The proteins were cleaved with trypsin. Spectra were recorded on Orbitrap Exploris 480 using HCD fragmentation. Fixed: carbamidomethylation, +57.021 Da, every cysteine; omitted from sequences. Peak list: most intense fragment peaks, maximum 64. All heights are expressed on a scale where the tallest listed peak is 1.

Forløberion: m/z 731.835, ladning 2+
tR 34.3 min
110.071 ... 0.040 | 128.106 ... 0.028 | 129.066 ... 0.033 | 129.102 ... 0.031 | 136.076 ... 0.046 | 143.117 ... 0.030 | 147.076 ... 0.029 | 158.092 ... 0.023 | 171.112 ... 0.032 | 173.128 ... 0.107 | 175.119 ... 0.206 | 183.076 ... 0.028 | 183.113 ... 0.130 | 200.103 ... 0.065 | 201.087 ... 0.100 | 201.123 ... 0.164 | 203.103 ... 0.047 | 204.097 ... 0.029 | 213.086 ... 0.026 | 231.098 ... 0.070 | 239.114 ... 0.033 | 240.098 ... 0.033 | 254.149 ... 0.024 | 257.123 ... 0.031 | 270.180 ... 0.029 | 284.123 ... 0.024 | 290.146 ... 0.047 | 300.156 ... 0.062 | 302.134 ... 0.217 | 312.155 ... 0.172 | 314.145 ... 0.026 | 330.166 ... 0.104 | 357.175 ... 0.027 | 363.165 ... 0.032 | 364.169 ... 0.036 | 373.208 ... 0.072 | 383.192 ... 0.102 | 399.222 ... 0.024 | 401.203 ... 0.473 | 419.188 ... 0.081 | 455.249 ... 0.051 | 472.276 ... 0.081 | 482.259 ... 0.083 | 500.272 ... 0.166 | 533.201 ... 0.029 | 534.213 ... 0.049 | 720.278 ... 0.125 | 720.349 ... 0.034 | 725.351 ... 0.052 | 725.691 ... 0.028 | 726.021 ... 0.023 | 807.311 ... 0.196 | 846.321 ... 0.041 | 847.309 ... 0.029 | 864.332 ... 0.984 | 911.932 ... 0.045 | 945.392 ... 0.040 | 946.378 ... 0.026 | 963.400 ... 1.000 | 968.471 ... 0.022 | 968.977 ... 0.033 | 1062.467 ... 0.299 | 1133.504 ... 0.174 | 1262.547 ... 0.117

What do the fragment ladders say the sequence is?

The uncharged mass of the precursor at m/z 731.835 (2+) is 1461.655 Da.

y ladder (C-terminus first), start = water + proton (19.018):
y1 175.119: +156.101 = R
y2 290.146: +115.027 = D
y3 419.188: +129.042 = E
y4 534.213: +115.025 = D
y ion 720.278: +186.065 = possibly W, or A + D, or E + G (order not shown)
y ion 807.311: +87.033 = S
y ion 864.332: +57.021 = G
y ion 963.400: +99.068 = V
y ion 1062.467: +99.067 = V
y ion 1133.504: +71.037 = A
y ion 1262.547: +129.043 = E
Last y ion to MH+: 200.12 = possibly L/I + S, or T + V (order not shown)

b ions, from the N-terminus, starting at a proton (1.007):
b2 201.123: +200.116 = possibly L/I + S, or T + V (order not shown)
b3 330.166: +129.043 = E
b4 401.203: +71.037 = A
b5 500.272: +99.069 = V

From these steps alone: <200.116>EAVVGS<186.065>DEDR.

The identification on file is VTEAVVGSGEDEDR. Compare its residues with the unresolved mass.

200.116 Da is VT, whose residues add up to 200.116.
186.065 Da is GE, whose residues add up to 186.064.
Its calculated mass is 1461.658 Da, and the precursor gives 1461.655.

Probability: 99%
Annotated peaks:
m/z 143.117: internal AV-CO
m/z 158.092: y1-NH3
m/z 171.112: internal AV
m/z 173.128: a2
m/z 175.119: y1
m/z 183.076: internal EA-H2O
m/z 183.113: b2-H2O
m/z 201.087: internal EA
m/z 201.123: b2
m/z 203.103: internal TE-CO
m/z 213.086: internal TE-H2O
m/z 231.098: internal TE
m/z 270.180: internal AVV
m/z 284.123: internal TEA-H2O
m/z 290.146: y2
m/z 300.156: internal EAV
m/z 302.134: internal TEA
m/z 312.155: b3-H2O
m/z 330.166: b3
m/z 373.208: a4
m/z 383.192: b4-H2O
m/z 399.222: internal EAVV
m/z 401.203: b4
m/z 419.188: y3
m/z 472.276: a5
m/z 482.259: b5-H2O
m/z 500.272: b5
m/z 534.213: y4
m/z 720.278: y6
m/z 807.311: y7
m/z 846.321: y8-H2O
m/z 847.309: y8-NH3
m/z 864.332: y8
m/z 945.392: y9-H2O
m/z 946.378: y9-NH3
m/z 963.400: y9
m/z 1062.467: y10
m/z 1133.504: y11
m/z 1262.547: y12